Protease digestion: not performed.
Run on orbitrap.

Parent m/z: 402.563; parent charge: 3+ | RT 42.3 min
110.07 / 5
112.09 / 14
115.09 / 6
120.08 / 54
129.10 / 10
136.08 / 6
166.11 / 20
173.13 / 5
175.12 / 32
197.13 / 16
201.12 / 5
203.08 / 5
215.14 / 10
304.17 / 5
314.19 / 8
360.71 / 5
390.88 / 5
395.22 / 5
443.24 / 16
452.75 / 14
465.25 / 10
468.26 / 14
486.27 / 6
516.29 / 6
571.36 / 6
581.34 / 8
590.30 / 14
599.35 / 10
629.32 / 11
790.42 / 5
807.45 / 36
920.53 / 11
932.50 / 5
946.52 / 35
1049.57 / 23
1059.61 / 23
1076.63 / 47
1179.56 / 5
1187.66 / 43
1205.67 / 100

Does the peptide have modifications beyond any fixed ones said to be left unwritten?
No reportable modification.

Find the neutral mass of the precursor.
The calculation (m/z − 1.00728) × 3 returns 1204.667 Da.

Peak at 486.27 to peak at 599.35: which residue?
Here the gap is 113.08, a match for leucine or isoleucine (L/I) with its residue mass of 113.08.

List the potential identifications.
ELRSLFERR
P(correct): 99%

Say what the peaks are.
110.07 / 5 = none
112.09 / 14 = immonium R-NH3
115.09 / 6 = none
120.08 / 54 = immonium F
129.10 / 10 = none
136.08 / 6 = none
166.11 / 20 = y2++
173.13 / 5 = internal SL-CO
175.12 / 32 = y1
197.13 / 16 = none
201.12 / 5 = internal SL
203.08 / 5 = none
215.14 / 10 = a2
304.17 / 5 = y4++
314.19 / 8 = y2-NH3
360.71 / 5 = y5++
390.88 / 5 = none
395.22 / 5 = y6-H2O++
443.24 / 16 = y3-NH3
452.75 / 14 = none
465.25 / 10 = none
468.26 / 14 = b4-H2O
486.27 / 6 = b4
516.29 / 6 = b8++
571.36 / 6 = a5
581.34 / 8 = b5-H2O
590.30 / 14 = y4-NH3
599.35 / 10 = b5
629.32 / 11 = none
790.42 / 5 = y6-NH3
807.45 / 36 = y6
920.53 / 11 = none
932.50 / 5 = none
946.52 / 35 = y7-NH3
1049.57 / 23 = none
1059.61 / 23 = y8-NH3
1076.63 / 47 = y8
1179.56 / 5 = none
1187.66 / 43 = none
1205.67 / 100 = parent